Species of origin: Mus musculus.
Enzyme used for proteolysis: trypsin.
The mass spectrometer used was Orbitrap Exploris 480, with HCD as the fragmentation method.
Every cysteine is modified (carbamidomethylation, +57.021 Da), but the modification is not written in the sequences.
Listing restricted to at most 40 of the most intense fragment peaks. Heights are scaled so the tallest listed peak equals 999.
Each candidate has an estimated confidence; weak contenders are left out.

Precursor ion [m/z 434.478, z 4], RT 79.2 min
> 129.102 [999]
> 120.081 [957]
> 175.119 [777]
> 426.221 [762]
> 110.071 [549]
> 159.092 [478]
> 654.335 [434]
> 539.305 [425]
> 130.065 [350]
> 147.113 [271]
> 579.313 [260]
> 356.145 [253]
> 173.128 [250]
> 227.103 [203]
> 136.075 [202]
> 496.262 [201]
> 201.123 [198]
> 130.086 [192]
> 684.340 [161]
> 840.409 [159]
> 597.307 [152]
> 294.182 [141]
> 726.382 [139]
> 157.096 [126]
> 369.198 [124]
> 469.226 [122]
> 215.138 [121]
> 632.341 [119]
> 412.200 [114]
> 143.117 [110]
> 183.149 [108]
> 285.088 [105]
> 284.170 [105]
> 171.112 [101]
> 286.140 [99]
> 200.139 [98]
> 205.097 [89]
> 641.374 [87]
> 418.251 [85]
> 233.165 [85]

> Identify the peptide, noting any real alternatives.
1. VAKPEELQWDLGGHR | 99%

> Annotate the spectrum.
175.12: y1; 426.22: y4; 110.07: immonium H; 159.09: immonium W; 539.31: y5; 356.15: internal PEE; 840.41: y7; 369.20: y3; 469.23: internal PEEL; 143.12: a2; 171.11: b2; 286.14: internal DLG

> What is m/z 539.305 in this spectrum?
m/z 539.305 = y5; the last 5 residues (LGGHR), charge 1+.

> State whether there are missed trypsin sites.
The peptide contains none.

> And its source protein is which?
Rho guanine nucleotide exchange factor 40 (Arhgef40, Q3UPH7), residues 650 to 664.

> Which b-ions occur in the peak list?
b2.